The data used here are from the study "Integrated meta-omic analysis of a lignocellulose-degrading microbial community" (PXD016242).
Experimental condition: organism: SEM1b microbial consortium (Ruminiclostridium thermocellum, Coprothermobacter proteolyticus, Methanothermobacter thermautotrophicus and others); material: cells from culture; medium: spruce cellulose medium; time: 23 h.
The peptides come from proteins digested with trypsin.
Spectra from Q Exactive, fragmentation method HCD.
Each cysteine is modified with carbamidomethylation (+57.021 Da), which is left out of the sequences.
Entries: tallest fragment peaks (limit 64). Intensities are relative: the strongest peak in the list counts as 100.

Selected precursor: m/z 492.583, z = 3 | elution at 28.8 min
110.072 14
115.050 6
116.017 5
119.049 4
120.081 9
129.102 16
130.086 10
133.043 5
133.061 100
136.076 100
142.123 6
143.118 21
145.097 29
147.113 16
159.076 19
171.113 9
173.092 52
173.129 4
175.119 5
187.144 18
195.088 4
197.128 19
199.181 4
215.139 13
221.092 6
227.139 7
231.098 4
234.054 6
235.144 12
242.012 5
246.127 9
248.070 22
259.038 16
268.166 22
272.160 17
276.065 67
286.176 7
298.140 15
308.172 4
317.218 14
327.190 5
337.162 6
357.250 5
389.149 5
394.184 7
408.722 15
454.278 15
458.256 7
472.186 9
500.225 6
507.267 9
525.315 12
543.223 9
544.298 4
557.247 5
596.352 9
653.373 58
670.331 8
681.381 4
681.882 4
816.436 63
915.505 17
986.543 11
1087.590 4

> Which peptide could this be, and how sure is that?
1. DCITAVYGAAHGIK: 0.99

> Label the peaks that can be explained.
immonium H at 110.07, y1-H2O at 129.10, y1-NH3 at 130.09, immonium C(cam) at 133.04, immonium Y at 136.08, int. AV-CO at 143.12, int. TA-CO at 145.10, y1 at 147.11, int. AV at 171.11, int. TA at 173.09, int. IT-CO at 187.14, int. HG at 195.09, int. IT-H2O at 197.13, int. IT at 215.14, int. YG at 221.09, a2 at 248.07, int. ITA-H2O at 268.17, int. TAV at 272.16, b2 at 276.07, int. ITA at 286.18, int. HGI at 308.17, y3 at 317.22, y7++ at 327.19, int. GAAH at 337.16, b3 at 389.15, y8++ at 408.72, y4 at 454.28, y9++ at 458.26, b4-H2O at 472.19, y5 at 525.32, b5-H2O at 543.22, y11++ at 544.30, y6 at 596.35, y7 at 653.37, y8 at 816.44, y9 at 915.51, y10 at 986.54, y11 at 1087.59

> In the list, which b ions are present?
b2 and b3.